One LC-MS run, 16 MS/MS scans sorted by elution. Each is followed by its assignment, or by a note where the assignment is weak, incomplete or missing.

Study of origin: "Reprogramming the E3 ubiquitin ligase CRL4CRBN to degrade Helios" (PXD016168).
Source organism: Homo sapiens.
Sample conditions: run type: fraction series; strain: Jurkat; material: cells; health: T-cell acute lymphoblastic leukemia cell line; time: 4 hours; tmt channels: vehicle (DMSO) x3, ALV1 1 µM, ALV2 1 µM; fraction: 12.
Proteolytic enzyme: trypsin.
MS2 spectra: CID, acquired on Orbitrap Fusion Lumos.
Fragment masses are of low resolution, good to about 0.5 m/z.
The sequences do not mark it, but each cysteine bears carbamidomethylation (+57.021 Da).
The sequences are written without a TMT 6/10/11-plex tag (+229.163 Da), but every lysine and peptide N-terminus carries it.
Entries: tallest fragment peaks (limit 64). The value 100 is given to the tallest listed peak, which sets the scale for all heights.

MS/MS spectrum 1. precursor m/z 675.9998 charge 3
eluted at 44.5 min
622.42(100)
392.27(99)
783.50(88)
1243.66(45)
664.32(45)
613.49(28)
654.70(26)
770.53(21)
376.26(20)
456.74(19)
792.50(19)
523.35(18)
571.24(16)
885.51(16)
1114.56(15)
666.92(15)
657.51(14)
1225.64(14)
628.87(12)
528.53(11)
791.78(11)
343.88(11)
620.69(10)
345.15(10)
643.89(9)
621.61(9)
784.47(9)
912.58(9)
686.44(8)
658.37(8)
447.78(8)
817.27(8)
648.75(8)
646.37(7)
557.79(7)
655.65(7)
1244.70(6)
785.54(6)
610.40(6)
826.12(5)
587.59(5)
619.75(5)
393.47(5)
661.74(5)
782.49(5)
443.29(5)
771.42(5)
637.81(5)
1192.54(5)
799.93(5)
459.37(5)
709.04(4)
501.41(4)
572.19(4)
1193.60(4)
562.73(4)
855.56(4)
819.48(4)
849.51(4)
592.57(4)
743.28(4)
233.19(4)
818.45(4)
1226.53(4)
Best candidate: DPSQIDNN[Deamidated]EPYM[Oxidation]K, probability 65% / DPSQIDN[Deamidated]NEPYM[Oxidation]K, probability 35%
Positional isomers that this scan does not fully resolve.
Peak labels under the best match:
343.88 y3²⁺
345.15 b1
376.26 y1
392.27 y4²⁺
443.29 b6²⁺
456.74 y5²⁺
501.41 a3
523.35 y2
557.79 b8²⁺
571.24 y7²⁺
613.49 b9-H2O²⁺
622.42 b9²⁺
628.87 y8²⁺
657.51 b4
686.44 y3
770.53 b5
771.42 b5+i
783.50 y4
784.47 y4+i
826.12 b12²⁺
885.51 b6
912.58 y5
1114.56 b8
1225.64 b9-H2O
1226.53 b9-H2O+i
1243.66 b9
1244.70 b9+i

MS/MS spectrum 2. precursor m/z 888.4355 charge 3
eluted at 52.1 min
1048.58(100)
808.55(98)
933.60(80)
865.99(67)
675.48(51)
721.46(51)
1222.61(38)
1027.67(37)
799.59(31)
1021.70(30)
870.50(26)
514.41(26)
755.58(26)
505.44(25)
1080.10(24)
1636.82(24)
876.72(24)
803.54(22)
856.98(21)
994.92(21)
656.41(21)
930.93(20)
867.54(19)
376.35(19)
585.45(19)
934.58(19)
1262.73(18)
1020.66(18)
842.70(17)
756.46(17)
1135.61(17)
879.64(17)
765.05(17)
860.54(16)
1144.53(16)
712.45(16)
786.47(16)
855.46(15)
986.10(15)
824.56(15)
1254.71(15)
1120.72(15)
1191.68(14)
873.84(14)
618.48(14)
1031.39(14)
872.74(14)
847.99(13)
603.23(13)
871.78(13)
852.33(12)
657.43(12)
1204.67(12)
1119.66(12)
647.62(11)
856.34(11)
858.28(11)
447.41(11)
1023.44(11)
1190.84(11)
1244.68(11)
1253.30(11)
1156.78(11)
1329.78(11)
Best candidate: MLENTDN[Deamidated]SSPSTEHSQGLEK, probability 98%
Chemical formula: C104[13C]8H181N27[15N]2O43S; Precursor mass error: +1.8 ppm; Bond coverage: 12 of 19
Peak labels:
376.35 y1
505.44 y2
514.41 y7²⁺
585.45 b3-H2O
618.48 y3
675.48 y4
712.45 y11-H2O²⁺
721.46 y11²⁺
765.05 y12²⁺
799.59 y13-H2O²⁺
803.54 y5
808.55 y13²⁺
856.98 y14-H2O²⁺
865.99 y14²⁺
930.93 b15²⁺
933.60 b6
934.58 b6+i
986.10 b16-H2O²⁺
994.92 b16²⁺
1023.44 b17²⁺
1027.67 y7
1031.39 y17²⁺
1048.58 b7
1080.10 b18²⁺
1135.61 b8
1144.53 b19²⁺
1156.78 y8
1204.67 b9-H2O
1222.61 b9
1636.82 b13

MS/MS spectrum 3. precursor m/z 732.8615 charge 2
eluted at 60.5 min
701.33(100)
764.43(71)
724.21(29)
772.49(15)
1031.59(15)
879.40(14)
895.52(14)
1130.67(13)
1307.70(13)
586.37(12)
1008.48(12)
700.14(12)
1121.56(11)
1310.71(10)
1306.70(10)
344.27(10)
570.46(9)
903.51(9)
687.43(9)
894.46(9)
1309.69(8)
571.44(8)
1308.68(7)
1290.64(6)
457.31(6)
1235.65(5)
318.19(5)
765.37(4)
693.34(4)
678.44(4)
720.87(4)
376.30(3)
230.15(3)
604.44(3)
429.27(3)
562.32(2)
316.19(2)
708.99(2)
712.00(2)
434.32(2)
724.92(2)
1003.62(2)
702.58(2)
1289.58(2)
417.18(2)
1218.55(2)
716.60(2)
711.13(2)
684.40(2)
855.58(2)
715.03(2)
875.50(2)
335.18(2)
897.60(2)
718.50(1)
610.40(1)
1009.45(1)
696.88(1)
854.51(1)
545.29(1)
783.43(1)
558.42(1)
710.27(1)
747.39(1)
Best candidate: NLQ[Deamidated]DAMQVCR, probability 99%
Chemical formula: C56[13C]4H102N17[15N]O20S2; Precursor mass error: +1.4 ppm; Bond coverage: 9 of 9
Peak labels:
316.19 a1
318.19 y2-NH3
335.18 y2
344.27 b1
429.27 a2
434.32 y3
457.31 b2
558.42 a3
562.32 y4
586.37 b3
684.40 b4-NH3
693.34 y5
701.33 b4
724.21 p-H2O²⁺
764.43 y6
765.37 y6+i
772.49 b5
879.40 y7
903.51 b6
1003.62 a7
1008.48 y8
1009.45 y8+i
1031.59 b7
1121.56 y9
1130.67 b8
1290.64 b9

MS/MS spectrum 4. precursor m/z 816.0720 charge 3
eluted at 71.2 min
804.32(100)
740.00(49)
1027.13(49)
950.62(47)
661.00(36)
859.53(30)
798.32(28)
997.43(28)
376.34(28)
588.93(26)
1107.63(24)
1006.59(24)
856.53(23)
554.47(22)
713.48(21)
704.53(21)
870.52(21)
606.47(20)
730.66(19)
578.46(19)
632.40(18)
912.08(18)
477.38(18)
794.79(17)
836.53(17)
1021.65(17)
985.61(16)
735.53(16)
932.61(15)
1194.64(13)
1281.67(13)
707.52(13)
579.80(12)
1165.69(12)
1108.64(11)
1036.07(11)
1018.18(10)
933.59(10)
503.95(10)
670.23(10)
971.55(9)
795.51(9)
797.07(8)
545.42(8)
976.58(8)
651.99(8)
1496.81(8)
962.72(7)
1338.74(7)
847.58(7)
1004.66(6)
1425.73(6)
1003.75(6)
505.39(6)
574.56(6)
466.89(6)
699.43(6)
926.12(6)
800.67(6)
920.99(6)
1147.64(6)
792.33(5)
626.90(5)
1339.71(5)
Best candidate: SENGLEFTSSGSANTET[Formyl]TK, probability 50% / SENGLEFTSSGSANTETT[Formyl]K, probability 30% / SENGLEFTSSGSANT[Formyl]ETTK, probability 10%
Positional isomers that this scan does not fully resolve.
Peak labels under the best match:
376.34 y1
477.38 y2
503.95 b7²⁺
554.47 b8²⁺
574.56 y9-H2O²⁺
588.93 b9-H2O²⁺
606.47 y3
626.90 y10²⁺
632.40 b10-H2O²⁺
661.00 b11-H2O²⁺
670.23 b11²⁺ or y11²⁺
704.53 b12-H2O²⁺
713.48 b5-NH3 or b12²⁺
735.53 y4
740.00 b13-H2O²⁺
794.79 y13²⁺
797.07 b14-H2O²⁺
836.53 y5
847.58 b15-H2O²⁺
856.53 b15²⁺
859.53 b6
912.08 b16-H2O²⁺
920.99 b16²⁺
932.61 y6-H2O
950.62 y6
976.58 b17-H2O²⁺
985.61 b17²⁺
1003.75 y7-H2O
1004.66 y7-NH3
1006.59 b7
1021.65 y7
1027.13 b18-H2O²⁺
1036.07 b18²⁺
1107.63 b8
1108.64 y8
1147.64 y9-H2O
1165.69 y9
1194.64 b9
1281.67 b10
1338.74 b11
1425.73 b12
1496.81 b13

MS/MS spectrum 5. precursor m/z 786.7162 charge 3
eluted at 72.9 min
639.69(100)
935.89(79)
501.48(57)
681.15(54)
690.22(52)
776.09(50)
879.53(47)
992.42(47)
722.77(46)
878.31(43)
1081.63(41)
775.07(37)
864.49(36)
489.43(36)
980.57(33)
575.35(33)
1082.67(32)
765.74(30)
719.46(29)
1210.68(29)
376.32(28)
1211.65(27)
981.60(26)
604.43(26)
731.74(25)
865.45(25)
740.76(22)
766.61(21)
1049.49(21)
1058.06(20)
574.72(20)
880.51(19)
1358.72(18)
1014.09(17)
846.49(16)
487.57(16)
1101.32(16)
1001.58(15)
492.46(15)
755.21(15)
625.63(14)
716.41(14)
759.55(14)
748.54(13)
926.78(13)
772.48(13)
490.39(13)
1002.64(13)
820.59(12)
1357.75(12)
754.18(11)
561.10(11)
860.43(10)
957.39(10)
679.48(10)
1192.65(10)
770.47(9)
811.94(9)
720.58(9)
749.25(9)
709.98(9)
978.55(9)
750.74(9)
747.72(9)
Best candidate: TYD[Dehydrated]ATTHFETTCDDIK, probability 30% / TYDATT[Dehydrated]HFETTCDDIK, probability 20% / TYDAT[Dehydrated]THFETTCDDIK, probability 20% / T[Dehydrated]YDATTHFETTCDDIK, probability 15%
Positional isomers that this scan does not fully resolve.
Peak labels under the best match:
376.32 y1
489.43 y2
490.39 y2+i
501.48 b7²⁺
574.72 b8²⁺
604.43 y3
639.69 b9²⁺
679.48 y9²⁺
690.22 b10²⁺
719.46 y4
720.58 y4+i
740.76 b11²⁺
820.59 b12²⁺
846.49 b6-H2O
864.49 b6
865.45 b6+i
878.31 b13²⁺
879.53 y5
880.51 y5+i
935.89 b14²⁺
980.57 y6
981.60 y6+i
992.42 b15²⁺
1001.58 b7
1081.63 y7
1082.67 y7+i
1192.65 y8-H2O
1210.68 y8
1211.65 y8+i
1357.75 y9

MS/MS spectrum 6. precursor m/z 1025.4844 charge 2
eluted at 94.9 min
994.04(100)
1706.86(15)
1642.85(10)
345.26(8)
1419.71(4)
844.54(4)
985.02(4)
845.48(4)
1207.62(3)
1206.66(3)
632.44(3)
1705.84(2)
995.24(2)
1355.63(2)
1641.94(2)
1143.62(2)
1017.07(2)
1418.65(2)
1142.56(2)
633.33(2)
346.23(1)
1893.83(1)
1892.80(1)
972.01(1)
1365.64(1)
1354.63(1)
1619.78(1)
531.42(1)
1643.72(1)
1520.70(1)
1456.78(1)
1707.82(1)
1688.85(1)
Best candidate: N[Deamidated]SVTPDMM[Oxidation]EEMYK, probability 15% / N[Deamidated]SVTPDMMEEM[Oxidation]YK, probability 15% / N[Deamidated]SVTPDM[Oxidation]MEEMYK, probability 10%
Positional isomers that this scan does not fully resolve.
Peak labels under the best match:
345.26 b1
632.44 b4
844.54 b6
1206.66 y7
1688.85 y12-NH3
1705.84 y12

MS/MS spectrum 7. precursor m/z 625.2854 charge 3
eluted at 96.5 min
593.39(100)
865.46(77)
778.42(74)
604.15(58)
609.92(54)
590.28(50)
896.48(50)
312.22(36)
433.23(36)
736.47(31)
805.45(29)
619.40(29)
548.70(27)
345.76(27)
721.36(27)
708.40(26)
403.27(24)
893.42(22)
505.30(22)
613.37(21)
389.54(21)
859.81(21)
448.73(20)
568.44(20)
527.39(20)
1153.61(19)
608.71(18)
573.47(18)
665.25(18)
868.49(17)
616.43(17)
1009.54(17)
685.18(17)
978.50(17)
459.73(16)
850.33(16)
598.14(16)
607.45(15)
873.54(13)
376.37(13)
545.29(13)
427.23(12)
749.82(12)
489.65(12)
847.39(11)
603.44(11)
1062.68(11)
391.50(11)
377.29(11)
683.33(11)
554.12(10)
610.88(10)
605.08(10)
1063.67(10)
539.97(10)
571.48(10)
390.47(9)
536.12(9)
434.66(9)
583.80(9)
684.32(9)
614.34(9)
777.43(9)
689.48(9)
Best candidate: DLS[Formyl]YCLSGMYDHR, probability 45%
Peak labels:
312.22 y2
427.23 y3
433.23 y7²⁺
505.30 b6²⁺
539.97 b7-H2O²⁺
545.29 a3
568.44 b8-H2O²⁺
573.47 b3
590.28 y4
619.40 p-H2O³⁺
721.36 y5
736.47 b4
778.42 y6
865.46 y7
868.49 a5
896.48 b5
978.50 y8
1009.54 b6
1153.61 b8

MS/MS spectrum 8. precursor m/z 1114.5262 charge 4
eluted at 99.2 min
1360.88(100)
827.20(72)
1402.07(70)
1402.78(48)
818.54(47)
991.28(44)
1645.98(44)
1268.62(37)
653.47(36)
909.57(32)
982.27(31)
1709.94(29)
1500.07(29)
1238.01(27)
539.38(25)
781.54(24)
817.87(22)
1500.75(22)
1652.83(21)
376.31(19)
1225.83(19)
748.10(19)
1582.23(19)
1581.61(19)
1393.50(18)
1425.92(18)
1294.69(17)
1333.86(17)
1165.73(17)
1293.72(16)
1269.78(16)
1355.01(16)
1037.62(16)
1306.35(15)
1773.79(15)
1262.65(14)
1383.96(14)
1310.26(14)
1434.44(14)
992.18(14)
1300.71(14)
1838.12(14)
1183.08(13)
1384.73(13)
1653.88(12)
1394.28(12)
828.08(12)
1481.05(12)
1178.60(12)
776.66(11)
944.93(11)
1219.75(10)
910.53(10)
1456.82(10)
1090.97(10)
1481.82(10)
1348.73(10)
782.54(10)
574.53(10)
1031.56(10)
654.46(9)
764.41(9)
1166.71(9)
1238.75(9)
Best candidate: HDSYGNQFSTQGTPSGSPFPSQ[Deamidated]QTTMYQQQQQNYK, probability 45% / HDSYGNQFSTQGTPSGSPFPSQQ[Deamidated]TTMYQQQQQNYK, probability 25% / HDSYGNQFSTQ[Deamidated]GTPSGSPFPSQQTTMYQQQQQNYK, probability 10%
Positional isomers that this scan does not fully resolve.
Peak labels under the best match:
376.31 y1
539.38 y2
653.47 y3
654.46 y3+i
748.10 b11²⁺
764.41 y4-NH3
776.66 b12²⁺
781.54 y4
782.54 y4+i
827.20 b13²⁺
909.57 y5
910.53 y5+i
982.27 b17-H2O²⁺
991.28 b17²⁺
1031.56 b7
1037.62 y6
1165.73 y7
1166.71 y7+i
1178.60 b8
1293.72 y8
1310.26 y20²⁺
1333.86 b23²⁺
1348.73 b10-H2O
1402.07 y22²⁺
1425.92 b25-H2O²⁺
1456.82 y9
1645.98 b28²⁺
1652.83 b13
1653.88 b13+i
1709.94 b29²⁺
1773.79 b30²⁺
1838.12 b31²⁺

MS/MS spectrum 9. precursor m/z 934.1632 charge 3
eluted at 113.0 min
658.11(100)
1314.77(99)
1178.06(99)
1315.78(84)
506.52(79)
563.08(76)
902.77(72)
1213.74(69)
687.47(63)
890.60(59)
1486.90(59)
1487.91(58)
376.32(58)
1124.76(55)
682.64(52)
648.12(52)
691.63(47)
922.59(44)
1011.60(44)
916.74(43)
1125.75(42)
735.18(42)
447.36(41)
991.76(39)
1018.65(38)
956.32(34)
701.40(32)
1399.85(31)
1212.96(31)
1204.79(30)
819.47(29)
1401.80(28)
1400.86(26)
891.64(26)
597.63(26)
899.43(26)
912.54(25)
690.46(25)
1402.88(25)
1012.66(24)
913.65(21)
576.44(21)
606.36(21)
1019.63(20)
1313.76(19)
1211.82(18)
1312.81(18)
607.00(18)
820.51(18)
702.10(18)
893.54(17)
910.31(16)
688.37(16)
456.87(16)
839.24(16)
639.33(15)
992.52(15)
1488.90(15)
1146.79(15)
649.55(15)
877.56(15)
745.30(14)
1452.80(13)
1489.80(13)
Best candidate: LGS[Formyl]TAPQVLSTSSPAQQAENEAK, probability 45% / LGST[Formyl]APQVLSTSSPAQQAENEAK, probability 40%
Positional isomers that this scan does not fully resolve.
Peak labels under the best match:
376.32 y1
447.36 y2
456.87 b7²⁺
576.44 y3
648.12 b11-H2O²⁺
658.11 y10²⁺
687.47 b5
688.37 b5+i
690.46 y4
691.63 b12-H2O²⁺
701.40 y11²⁺
735.18 b13-H2O²⁺
745.30 y12²⁺
819.47 y5
820.51 y5+i
839.24 y14²⁺
890.60 y6
891.64 y6+i
912.54 b7
956.32 b17²⁺
991.76 b18²⁺
1011.60 b8
1012.66 b8+i
1018.65 y7
1019.63 y7+i
1124.76 b9
1125.75 b9+i
1146.79 y8
1178.06 b21²⁺
1211.82 b10
1312.81 b11
1314.77 y10
1315.78 y10+i
1399.85 b12
1400.86 b12+i
1401.80 y11
1402.88 y11+i
1486.90 b13
1487.91 b13+i

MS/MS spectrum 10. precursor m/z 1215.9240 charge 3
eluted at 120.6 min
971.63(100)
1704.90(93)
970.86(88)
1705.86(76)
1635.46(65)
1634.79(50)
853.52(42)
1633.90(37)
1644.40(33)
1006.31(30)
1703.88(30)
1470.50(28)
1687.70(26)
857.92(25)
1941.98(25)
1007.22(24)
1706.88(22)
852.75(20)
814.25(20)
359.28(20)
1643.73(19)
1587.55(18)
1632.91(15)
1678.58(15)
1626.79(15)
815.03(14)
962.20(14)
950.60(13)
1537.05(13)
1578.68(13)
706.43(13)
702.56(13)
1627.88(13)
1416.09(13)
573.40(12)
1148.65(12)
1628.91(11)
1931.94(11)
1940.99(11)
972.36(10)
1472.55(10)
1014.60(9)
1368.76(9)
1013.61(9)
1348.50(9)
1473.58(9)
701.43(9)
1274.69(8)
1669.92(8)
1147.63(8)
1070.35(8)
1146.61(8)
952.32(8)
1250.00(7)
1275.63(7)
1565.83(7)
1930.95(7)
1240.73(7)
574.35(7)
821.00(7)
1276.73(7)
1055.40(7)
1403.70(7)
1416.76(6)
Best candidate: EPSYPM[Oxidation]PVQETQAPESPGENSEQALQTLSPR picked at isotope +3, probability 45% / EPSYPM[Oxidation]PVQETQAPESPGEN[Deamidated]SEQALQTLSPR picked at isotope +2, probability 40% / EPSYPM[Oxidation]PVQETQAPESPGENSEQ[Deamidated]ALQTLSPR picked at isotope +2, probability 5%
A deamidated peptide is hard to tell from a heavier isotope of the unmodified one.
Peak labels under the best match:
359.28 y3 or b1
573.40 y5
701.43 y6
702.56 b10²⁺
706.43 b4
814.25 y15²⁺
857.92 y16²⁺
950.60 b6
970.86 y18²⁺
1006.31 y19²⁺
1013.61 y9
1070.35 y20²⁺
1146.61 b8
1274.69 b9
1275.63 b9+i
1403.70 b10
1626.79 y15
1627.88 y15+i
1632.91 b12
1633.90 b28-H2O²⁺ or y30-H2O²⁺
1703.88 b13

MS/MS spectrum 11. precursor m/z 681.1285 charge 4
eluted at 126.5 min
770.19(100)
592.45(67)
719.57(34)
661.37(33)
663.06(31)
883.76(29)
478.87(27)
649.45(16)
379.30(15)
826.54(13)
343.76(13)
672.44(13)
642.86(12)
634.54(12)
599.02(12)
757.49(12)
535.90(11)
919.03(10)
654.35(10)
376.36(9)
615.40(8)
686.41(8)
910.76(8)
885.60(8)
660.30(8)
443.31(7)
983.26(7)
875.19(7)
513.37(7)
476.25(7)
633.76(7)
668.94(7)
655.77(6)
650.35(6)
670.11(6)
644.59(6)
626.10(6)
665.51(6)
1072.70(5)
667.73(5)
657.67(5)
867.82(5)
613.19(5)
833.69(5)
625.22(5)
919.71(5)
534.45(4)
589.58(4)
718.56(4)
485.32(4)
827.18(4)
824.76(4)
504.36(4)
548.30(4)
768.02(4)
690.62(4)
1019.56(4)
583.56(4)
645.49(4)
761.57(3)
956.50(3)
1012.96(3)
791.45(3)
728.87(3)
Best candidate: T[Formyl]QQAAQANITLQEQIEAIHK, probability 85%
Chemical formula: C112[13C]8H199N31[15N]2O38; Precursor mass error: -0.5 ppm; Bond coverage: 13 of 19
Peak labels:
343.76 b4²⁺
376.36 y1
379.30 b5²⁺
478.87 b7²⁺
513.37 y2
535.90 b8²⁺
592.45 b9²⁺
599.02 y8²⁺
615.40 b3
642.86 b10²⁺
663.06 y9²⁺
686.41 b4
719.57 y10²⁺
757.49 b5
770.19 y11²⁺
826.54 y5
883.76 y13²⁺
885.60 b6
919.03 y14²⁺
956.50 b7
983.26 y15²⁺

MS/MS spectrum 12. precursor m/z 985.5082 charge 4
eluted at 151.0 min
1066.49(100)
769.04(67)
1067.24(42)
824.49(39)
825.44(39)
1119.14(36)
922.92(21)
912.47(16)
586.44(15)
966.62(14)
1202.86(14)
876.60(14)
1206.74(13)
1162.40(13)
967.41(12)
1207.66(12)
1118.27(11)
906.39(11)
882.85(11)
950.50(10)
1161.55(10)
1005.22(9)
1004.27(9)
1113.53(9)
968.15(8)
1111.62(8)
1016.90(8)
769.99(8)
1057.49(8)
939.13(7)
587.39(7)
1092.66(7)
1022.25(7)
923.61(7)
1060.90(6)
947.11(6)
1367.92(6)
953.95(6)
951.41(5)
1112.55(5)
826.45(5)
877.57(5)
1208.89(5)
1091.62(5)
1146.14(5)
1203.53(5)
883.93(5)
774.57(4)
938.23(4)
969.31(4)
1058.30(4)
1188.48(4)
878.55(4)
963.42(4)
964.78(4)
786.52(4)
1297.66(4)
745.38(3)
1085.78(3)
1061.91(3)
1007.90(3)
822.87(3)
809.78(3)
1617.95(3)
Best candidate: GQYQGLSQDPNSLSNLDQDLPN[Deamidated]NM[Oxidation]IHQVPIK, probability 40% / GQYQGLSQDPNSLSNLDQDLPNN[Deamidated]M[Oxidation]IHQVPIK, probability 35% / GQYQGLSQDPNSLSNLDQDLPNNM[Oxidation]IHQ[Deamidated]VPIK, probability 10%
Positional isomers that this scan does not fully resolve.
Peak labels under the best match:
586.44 y3
587.39 y3+i
745.38 b5-H2O
769.04 y11²⁺ or y18-H2O³⁺
876.60 b6
877.57 b6+i
947.11 y14²⁺
950.50 y6 or y23³⁺
963.42 b7
966.62 b16²⁺
1091.62 b8
1118.27 y17²⁺
1161.55 y18²⁺
1206.74 b9
1207.66 b9+i
1617.95 b13

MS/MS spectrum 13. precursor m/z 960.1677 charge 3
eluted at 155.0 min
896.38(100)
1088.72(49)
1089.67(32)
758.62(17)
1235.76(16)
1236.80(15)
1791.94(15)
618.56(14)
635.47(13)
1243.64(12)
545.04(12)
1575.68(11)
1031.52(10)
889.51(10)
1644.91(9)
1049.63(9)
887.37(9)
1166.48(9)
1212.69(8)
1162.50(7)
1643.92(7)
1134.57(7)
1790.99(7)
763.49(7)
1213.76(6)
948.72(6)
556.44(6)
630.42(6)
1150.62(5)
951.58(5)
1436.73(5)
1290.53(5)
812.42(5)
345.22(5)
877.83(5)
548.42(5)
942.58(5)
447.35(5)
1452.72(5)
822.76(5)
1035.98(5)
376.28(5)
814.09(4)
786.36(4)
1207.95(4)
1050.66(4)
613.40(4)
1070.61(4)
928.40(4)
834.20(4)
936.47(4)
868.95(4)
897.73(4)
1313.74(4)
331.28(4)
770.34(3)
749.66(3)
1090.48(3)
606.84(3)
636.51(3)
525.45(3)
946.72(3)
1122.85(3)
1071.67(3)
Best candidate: TPQGPPEIYSDTQFPS[Formyl]LQSTAK, probability 85%
Chemical formula: C123[13C]8H202N28[15N]2O42; Precursor mass error: +0.4 ppm; Bond coverage: 14 of 21
Peak labels:
331.28 b1
376.28 y1
447.35 y2
545.04 y8²⁺
548.42 y3
556.44 b3
613.40 b4
618.56 y9²⁺
635.47 y4
636.51 y4+i
758.62 b12²⁺
763.49 y5
834.20 y13²⁺
887.37 b14-H2O²⁺ or b14-NH3²⁺
896.38 b14²⁺
936.47 b7
1031.52 b8-H2O
1049.63 b8
1050.66 b8+i
1070.61 y8-H2O
1088.72 y8
1089.67 y8+i
1122.85 b18²⁺
1166.48 b19²⁺
1212.69 b9
1213.76 b9+i
1235.76 y9
1236.80 y9+i
1643.92 b13
1790.99 b14

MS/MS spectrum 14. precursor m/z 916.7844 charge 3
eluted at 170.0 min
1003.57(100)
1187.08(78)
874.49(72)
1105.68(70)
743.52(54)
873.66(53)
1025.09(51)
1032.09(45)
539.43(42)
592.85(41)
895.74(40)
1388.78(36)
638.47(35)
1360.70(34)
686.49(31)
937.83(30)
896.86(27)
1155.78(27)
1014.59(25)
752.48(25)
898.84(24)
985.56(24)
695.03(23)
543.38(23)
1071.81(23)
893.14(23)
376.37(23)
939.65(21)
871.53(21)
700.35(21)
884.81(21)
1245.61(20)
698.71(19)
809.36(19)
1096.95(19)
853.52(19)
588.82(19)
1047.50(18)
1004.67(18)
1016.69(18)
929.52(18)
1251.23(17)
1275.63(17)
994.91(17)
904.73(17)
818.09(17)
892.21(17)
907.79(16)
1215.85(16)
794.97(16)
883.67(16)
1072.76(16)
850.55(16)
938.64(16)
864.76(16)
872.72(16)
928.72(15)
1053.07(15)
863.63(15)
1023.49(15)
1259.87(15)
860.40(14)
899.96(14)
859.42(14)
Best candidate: SWHNVYCVIN[Deamidated]NQEMGFYK, probability 95%
Chemical formula: C119[13C]8H184N28[15N]2O34S2; Precursor mass error: +2.6 ppm; Bond coverage: 13 of 17
Peak labels:
376.37 y1
539.43 y2
588.82 b7²⁺
638.47 b8²⁺
686.49 y3
695.03 b9²⁺
743.52 y4
752.48 b10²⁺
809.36 b11²⁺
853.52 b5
873.66 b12²⁺
874.49 y5
937.83 b13²⁺
939.65 y13-H2O²⁺
985.56 y6-H2O
1003.57 y6
1004.67 y6+i
1016.69 b6
1032.09 b15²⁺
1105.68 b16²⁺
1187.08 b17²⁺
1245.61 y8
1275.63 b8
1360.70 y9
1388.78 b9

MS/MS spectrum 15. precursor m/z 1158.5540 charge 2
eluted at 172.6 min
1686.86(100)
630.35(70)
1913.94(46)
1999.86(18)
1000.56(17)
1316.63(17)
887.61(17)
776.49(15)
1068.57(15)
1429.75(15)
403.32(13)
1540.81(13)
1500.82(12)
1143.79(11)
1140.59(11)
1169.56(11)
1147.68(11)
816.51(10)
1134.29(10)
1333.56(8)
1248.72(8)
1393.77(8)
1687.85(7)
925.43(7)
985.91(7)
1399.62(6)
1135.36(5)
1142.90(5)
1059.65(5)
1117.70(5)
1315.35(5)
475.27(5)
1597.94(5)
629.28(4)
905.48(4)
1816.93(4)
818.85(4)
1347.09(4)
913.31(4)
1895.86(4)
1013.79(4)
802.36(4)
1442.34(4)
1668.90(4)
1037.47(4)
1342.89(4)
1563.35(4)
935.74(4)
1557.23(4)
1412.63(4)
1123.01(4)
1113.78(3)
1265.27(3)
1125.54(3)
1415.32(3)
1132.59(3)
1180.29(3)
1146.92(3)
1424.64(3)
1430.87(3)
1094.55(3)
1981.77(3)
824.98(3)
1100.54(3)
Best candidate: SPTDWALFTYEGNSN[Deamidated]DIR, probability 95%
Chemical formula: C100[13C]4H151N24[15N]O35; Precursor mass error: +1.1 ppm; Bond coverage: 11 of 17
Peak labels:
403.32 y3
630.35 b4
776.49 y7
816.51 b5
887.61 b6
905.48 y8
1000.56 b7 or y17²⁺
1068.57 y9
1147.68 b8
1169.56 y10
1248.72 b9
1316.63 y11
1393.77 b10-H2O
1412.63 y12-NH3
1429.75 y12
1430.87 y12+i
1500.82 y13
1540.81 b11
1597.94 b12
1668.90 y14-H2O
1686.86 y14
1687.85 y14+i
1895.86 b15-H2O
1913.94 b15
1999.86 y17

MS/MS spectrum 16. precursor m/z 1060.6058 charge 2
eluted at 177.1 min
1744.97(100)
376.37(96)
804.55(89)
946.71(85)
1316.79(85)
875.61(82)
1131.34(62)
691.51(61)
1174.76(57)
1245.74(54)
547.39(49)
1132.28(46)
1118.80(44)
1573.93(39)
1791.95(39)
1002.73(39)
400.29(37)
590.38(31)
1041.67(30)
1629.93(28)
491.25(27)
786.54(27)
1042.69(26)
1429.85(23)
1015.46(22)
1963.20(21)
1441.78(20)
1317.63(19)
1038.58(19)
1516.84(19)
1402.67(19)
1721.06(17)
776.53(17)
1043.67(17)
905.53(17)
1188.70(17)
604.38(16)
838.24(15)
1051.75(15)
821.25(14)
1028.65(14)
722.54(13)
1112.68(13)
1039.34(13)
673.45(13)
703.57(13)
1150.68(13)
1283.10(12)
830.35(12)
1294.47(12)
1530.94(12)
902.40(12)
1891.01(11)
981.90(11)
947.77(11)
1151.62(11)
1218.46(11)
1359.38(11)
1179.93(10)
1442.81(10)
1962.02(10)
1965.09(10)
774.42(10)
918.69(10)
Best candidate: VAFGSLAAN[Deamidated]GPTTLVDK, probability 95%
Chemical formula: C90[13C]8H160N20[15N]2O29; Precursor mass error: +1.9 ppm; Bond coverage: 14 of 16
Peak labels:
376.37 y1
400.29 b2
491.25 y2
547.39 b3
590.38 y3
604.38 b4
673.45 b5-H2O
691.51 b5
703.57 y4
776.53 a6
786.54 b6-H2O or y5-H2O
804.55 y5 or b6
875.61 b7
905.53 y6
946.71 b8
947.77 b8+i
1002.73 y7
1041.67 y8-H2O
1051.75 p-H2O²⁺
1118.80 b10
1174.76 y9
1245.74 y10
1316.79 y11
1317.63 y11+i
1429.85 y12
1516.84 y13
1530.94 b14
1573.93 y14
1629.93 b15
1721.06 y15
1744.97 b16
1791.95 y16